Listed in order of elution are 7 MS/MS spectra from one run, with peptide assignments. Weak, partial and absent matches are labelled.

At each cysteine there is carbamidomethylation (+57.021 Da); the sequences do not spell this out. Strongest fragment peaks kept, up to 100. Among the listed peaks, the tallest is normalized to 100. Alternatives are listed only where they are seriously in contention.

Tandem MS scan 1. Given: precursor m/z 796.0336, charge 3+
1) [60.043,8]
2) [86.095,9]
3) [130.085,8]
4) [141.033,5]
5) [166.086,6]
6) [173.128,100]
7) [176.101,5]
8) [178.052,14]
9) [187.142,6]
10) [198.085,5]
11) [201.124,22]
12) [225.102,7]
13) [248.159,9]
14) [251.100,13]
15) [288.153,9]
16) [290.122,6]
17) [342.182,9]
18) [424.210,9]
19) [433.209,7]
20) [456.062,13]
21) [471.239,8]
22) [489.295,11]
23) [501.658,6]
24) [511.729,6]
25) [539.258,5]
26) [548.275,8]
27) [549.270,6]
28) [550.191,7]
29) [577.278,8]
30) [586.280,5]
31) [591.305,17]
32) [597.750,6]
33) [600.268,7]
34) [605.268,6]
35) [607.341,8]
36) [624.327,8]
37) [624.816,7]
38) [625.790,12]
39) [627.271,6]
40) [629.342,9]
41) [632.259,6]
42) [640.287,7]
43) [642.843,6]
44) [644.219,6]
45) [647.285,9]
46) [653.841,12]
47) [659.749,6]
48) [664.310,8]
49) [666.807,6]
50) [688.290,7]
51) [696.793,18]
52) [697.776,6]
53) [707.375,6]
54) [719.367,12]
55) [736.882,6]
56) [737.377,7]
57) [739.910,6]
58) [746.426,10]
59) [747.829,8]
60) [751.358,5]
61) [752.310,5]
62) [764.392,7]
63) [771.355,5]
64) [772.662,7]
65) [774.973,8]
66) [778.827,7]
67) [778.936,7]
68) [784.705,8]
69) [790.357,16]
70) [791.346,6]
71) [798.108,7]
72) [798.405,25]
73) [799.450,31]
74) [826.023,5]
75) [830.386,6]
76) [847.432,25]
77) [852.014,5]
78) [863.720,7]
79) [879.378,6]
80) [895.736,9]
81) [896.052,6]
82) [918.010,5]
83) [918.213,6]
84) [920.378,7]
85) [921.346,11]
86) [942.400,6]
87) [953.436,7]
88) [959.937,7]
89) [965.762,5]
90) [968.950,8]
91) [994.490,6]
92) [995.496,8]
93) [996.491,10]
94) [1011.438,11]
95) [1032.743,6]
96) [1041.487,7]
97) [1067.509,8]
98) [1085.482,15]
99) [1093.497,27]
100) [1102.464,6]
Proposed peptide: SISYQTSHSEGNTFQQSQQTK
Estimated confidence: fairly confident
Modifications: none
Error: -1.8 ppm
Explained intensity: 35%
Neutral mass: 2385.079 Da
Annotation:
y2	248.159
y5	591.305
y6	719.367
y7	847.432
y7++	424.210
y8	994.490
y9++	548.275
y19++	1093.497
b2	201.124
b3	288.153
b13++	696.793
y1-NH3	130.085
y7-NH3	830.386
y9-H2O++	539.258
y17-NH3++	959.937
b4-H2O	433.209
b10-H2O	1102.464
b13-NH3++	688.290
a2	173.128
prec-NH3+++	790.357
L/I immonium	86.095

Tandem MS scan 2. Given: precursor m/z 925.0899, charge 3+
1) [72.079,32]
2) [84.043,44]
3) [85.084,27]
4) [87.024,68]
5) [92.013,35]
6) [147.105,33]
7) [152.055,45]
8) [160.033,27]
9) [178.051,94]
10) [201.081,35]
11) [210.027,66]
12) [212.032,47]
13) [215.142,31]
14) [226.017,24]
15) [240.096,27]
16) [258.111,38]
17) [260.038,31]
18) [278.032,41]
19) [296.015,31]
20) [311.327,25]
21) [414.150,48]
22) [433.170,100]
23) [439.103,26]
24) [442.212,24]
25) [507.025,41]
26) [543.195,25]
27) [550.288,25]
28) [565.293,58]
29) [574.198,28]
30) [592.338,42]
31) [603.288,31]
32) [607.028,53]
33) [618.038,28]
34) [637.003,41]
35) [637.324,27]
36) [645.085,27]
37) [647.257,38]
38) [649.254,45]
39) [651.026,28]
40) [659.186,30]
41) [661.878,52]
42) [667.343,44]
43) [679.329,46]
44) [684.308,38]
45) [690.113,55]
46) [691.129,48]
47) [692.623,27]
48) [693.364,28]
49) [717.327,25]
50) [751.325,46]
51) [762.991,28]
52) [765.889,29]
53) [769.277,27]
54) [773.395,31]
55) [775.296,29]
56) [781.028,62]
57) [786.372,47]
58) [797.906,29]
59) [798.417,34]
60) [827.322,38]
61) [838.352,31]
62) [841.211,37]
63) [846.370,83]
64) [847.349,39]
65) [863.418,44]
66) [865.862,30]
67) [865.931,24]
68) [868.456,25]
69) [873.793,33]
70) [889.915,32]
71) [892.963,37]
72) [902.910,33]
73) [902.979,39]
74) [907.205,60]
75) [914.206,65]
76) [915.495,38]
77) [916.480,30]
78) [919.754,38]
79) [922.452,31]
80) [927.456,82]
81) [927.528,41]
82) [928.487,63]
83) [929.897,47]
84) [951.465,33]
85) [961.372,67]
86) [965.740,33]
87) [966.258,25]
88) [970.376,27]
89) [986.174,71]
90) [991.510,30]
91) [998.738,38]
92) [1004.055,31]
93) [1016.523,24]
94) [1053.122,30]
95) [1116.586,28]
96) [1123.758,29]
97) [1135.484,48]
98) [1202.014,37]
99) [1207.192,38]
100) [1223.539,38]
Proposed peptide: AEGAGTEEEGTPKENETQAAAETPEVK
Estimated confidence: tentative
Neutral mass: 2772.248 Da
Annotation:
y7	773.395
y9	915.495
y12++	637.324
b3	258.111
b17++	865.862
b18++	929.897
b3-H2O	240.096
V immonium	72.079

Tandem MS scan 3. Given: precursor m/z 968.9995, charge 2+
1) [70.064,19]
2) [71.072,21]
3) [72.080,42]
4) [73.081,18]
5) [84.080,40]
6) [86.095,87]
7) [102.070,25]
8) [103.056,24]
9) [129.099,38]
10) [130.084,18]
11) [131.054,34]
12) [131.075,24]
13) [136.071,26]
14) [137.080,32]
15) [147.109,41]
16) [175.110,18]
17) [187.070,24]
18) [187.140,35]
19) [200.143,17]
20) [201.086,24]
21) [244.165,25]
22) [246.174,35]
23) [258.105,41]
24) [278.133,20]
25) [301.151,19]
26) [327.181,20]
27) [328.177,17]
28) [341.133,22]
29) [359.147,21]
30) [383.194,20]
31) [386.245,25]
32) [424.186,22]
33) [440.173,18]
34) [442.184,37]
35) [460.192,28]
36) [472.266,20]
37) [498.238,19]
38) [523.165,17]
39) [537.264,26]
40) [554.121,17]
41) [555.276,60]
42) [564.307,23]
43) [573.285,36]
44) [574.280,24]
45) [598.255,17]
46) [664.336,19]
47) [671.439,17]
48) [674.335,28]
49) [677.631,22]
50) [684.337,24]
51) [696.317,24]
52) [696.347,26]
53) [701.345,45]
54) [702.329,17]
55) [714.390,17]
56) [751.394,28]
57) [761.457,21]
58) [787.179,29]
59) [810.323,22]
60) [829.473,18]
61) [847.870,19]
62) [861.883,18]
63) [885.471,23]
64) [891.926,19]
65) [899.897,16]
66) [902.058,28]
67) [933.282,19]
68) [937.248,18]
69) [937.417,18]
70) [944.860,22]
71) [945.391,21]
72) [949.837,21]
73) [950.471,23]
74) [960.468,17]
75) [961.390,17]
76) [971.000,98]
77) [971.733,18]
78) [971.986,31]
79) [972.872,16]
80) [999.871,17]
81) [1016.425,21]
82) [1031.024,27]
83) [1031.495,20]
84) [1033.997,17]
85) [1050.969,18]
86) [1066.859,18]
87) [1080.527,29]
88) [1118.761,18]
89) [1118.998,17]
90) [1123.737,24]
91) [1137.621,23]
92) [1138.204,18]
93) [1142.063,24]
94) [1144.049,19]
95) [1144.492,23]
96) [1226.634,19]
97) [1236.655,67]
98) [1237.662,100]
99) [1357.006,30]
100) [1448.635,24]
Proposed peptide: DAATTLQPYFTPNGLVTK
Estimated confidence: fairly confident
Modifications: none
Error: -5.0 ppm
Explained intensity: 24%
Neutral mass: 1935.984 Da
Annotation:
y1	147.109
y8	829.473
y11	1236.655
b2	187.070
b3	258.105
b6	573.285
b7	701.345
y1-NH3	130.084
b6-H2O	555.276
P immonium	70.064
V immonium	72.080
K-NH3 immonium	84.080
L/I immonium	86.095
y11 M+1	1237.662

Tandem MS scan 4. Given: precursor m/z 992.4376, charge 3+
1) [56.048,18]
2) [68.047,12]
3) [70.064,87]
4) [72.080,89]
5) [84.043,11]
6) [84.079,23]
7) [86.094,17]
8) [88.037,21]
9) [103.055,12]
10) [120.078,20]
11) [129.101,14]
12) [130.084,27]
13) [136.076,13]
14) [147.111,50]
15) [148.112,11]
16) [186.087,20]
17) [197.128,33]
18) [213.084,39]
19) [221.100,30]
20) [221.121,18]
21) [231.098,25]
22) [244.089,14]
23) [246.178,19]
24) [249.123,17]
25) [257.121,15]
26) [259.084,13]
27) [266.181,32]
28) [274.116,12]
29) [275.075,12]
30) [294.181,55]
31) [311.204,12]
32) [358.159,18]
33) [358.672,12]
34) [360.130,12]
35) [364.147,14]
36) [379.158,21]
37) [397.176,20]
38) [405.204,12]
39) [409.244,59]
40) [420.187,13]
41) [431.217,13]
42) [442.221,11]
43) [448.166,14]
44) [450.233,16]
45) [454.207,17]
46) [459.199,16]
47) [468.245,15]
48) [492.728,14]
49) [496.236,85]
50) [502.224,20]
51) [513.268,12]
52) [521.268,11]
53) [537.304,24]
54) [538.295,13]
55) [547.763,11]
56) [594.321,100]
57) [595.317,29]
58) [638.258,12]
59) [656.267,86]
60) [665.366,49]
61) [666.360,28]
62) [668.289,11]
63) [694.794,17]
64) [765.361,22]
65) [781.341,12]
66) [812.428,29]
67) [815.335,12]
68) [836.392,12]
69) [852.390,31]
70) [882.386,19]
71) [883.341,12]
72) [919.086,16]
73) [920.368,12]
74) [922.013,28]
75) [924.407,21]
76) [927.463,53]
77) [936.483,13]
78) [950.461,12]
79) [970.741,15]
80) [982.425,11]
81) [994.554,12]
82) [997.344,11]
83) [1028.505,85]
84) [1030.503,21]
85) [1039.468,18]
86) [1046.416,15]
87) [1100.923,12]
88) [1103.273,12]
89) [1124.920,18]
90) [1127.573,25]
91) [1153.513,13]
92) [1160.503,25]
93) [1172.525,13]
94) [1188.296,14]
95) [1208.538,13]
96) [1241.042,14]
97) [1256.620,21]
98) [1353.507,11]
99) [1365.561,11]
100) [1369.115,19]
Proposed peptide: DSPPVCPVDASGCFTEEVTDFAGQYVK
Estimated confidence: confident
Modifications: only the fixed ones
Error: -3.1 ppm
Explained intensity: 54%
Protein: Isoleucine--tRNA ligase, cytoplasmic (IARS1, A0A8D0NUF4)
Taxon: Sus scrofa
Neutral mass: 2974.291 Da
Annotation:
y1	147.111
y2	246.178
y3	409.244
y4	537.304
y5	594.321
y6	665.366
y7	812.428
y8	927.463
y9	1028.505
y10	1127.573
y11	1256.620
y21++	1160.503
b4	397.176
b5	496.236
b6	656.267
b8	852.390
y1-H2O	129.101
b4-H2O	379.158
b6-H2O	638.258
a5	468.245
internal GQ	186.087
internal PV	197.128
internal TE	231.098
internal FT	249.123
internal PPV	294.181
internal EEV	358.159
internal TDF	364.147
internal AGQY	420.187
P immonium	70.064
V immonium	72.080
E-H2O immonium	84.043
F immonium	120.078
Y immonium	136.076

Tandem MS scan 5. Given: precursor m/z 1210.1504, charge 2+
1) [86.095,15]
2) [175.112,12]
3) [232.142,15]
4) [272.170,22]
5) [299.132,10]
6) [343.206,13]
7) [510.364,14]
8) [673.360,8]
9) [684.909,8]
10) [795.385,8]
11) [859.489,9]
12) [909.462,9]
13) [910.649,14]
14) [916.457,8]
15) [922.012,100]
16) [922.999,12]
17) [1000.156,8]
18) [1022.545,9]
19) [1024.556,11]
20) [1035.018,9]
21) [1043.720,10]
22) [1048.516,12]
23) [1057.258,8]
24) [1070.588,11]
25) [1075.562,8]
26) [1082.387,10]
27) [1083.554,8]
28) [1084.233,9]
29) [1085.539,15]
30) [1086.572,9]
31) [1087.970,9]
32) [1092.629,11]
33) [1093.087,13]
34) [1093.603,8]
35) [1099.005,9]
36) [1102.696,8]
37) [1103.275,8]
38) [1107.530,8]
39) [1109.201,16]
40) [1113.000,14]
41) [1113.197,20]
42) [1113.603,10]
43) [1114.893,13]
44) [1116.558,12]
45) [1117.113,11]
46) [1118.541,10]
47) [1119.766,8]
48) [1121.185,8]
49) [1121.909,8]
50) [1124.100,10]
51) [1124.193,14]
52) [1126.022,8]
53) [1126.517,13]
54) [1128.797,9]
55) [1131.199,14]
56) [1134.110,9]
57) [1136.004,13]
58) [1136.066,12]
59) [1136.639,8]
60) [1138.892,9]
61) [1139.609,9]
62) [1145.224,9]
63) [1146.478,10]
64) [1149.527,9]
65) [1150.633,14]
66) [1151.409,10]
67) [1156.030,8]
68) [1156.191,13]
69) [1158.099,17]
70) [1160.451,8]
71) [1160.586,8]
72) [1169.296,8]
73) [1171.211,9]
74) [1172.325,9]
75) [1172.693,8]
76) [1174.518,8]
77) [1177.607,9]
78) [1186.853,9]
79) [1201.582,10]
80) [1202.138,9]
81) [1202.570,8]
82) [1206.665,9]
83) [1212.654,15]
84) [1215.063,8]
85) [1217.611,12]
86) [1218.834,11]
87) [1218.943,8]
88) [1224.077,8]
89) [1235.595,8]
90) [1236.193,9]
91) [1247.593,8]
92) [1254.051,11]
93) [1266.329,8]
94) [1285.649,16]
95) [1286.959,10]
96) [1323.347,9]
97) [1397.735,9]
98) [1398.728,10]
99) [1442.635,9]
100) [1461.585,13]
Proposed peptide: ILGLIADYYIAQGLSEDQLAPR
Estimated confidence: fairly confident
Modifications: none
Error: +2.8 ppm
Explained intensity: 11%
Neutral mass: 2418.286 Da
Annotation:
y2	272.170
y3	343.206
y10	1085.539
y13	1397.735
b5	510.364
b8	859.489
b9	1022.545
b11	1206.665
L/I immonium	86.095
y13 M+1	1398.728

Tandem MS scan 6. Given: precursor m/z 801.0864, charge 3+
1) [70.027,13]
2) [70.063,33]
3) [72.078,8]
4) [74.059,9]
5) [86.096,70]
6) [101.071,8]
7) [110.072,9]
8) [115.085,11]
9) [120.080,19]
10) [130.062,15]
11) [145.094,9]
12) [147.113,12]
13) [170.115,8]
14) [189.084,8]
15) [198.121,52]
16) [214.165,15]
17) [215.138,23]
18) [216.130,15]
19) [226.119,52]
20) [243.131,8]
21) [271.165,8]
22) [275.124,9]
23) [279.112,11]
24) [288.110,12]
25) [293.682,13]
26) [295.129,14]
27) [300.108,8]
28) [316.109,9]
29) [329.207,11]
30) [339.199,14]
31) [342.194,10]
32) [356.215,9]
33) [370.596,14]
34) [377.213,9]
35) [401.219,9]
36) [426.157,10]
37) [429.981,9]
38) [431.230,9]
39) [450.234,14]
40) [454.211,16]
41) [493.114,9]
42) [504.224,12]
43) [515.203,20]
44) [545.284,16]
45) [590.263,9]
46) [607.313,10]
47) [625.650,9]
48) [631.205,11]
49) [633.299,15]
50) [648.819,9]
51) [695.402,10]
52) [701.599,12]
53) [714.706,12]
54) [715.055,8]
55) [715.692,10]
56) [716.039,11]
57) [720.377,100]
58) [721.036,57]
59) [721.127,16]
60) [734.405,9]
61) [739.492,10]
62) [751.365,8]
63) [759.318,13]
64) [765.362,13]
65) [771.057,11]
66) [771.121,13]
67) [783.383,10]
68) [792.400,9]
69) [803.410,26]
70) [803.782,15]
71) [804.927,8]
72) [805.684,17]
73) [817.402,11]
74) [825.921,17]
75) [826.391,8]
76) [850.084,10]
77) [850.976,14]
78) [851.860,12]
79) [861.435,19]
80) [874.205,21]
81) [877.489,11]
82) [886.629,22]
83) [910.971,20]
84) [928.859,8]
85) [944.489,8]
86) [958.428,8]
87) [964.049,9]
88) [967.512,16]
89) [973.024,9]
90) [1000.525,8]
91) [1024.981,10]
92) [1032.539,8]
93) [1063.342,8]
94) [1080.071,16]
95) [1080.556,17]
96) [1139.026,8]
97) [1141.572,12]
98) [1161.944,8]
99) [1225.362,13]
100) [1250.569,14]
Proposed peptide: ELPQLVASVIESETEILHHEK
Estimated confidence: fairly confident
Modifications: none
Error: -6.8 ppm
Explained intensity: 27%
Neutral mass: 2400.237 Da
Annotation:
y1	147.113
y14++	825.921
y15++	861.435
y16++	910.971
y17++	967.512
y19++	1080.071
y19+++	720.377
b2	243.131
y14-NH3++	817.402
b4-H2O	450.234
b7-NH3	734.405
a2	215.138
P immonium	70.063
V immonium	72.078
T immonium	74.059
L/I immonium	86.096
Q immonium	101.071
H immonium	110.072

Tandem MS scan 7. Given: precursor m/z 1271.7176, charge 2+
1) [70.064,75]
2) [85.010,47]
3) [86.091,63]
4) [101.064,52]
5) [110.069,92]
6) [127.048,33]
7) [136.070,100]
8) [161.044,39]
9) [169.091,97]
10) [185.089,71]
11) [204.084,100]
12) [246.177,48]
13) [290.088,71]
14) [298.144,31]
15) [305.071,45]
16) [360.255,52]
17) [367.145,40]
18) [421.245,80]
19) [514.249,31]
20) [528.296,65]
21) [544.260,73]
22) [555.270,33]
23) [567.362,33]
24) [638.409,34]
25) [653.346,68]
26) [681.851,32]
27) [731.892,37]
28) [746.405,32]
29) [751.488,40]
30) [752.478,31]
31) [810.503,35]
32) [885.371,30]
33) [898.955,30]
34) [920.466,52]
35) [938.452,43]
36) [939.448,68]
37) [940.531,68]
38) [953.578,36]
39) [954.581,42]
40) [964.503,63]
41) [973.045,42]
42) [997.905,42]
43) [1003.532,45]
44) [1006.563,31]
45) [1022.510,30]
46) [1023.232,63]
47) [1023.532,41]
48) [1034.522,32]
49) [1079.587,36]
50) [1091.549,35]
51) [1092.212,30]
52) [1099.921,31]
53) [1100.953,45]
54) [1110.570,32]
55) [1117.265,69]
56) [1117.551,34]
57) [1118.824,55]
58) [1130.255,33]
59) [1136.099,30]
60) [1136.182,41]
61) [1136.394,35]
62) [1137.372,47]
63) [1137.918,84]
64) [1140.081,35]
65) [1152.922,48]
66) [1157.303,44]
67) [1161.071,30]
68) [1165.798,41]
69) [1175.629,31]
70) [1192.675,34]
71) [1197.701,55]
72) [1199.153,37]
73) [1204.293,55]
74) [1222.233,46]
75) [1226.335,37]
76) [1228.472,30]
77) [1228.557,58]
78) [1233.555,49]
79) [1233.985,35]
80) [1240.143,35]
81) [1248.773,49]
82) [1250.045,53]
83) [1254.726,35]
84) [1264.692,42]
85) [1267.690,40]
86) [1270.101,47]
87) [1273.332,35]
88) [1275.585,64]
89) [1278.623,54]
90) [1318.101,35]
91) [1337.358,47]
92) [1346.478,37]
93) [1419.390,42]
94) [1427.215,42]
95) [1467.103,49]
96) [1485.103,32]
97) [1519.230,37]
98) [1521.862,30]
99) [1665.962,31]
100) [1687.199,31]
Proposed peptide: (-17.03)-QIPVLQTNSGPSLTGLTTIAAHLVK
Estimated confidence: fairly confident
Modifications: cyclisation to pyroglutamate on the N-terminus
Error: +1.6 ppm
Explained intensity: 14%
Neutral mass: 2541.421 Da
Annotation:
y2	246.177
y5	567.362
y6	638.409
y7	751.488
y9	953.578
y17	1665.962
b4	421.245
b9	964.503
b7-NH3	746.405
b10-H2O	1003.532
P immonium	70.064
H immonium	110.069
y9 M+1	954.581

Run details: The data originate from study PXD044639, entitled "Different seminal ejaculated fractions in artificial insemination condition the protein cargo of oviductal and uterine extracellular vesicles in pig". The origin of the sample is Sus scrofa domesticus. Recorded for this sample: strain: Large White x Landrace crossbred sows; time: day 6 after onset of estrus or insemination; method: Agilent 6550 Q-TOF, reversed-phase C18, positive ESI, auto MS/MS. Digestion enzyme: trypsin. Fragmentation by CID.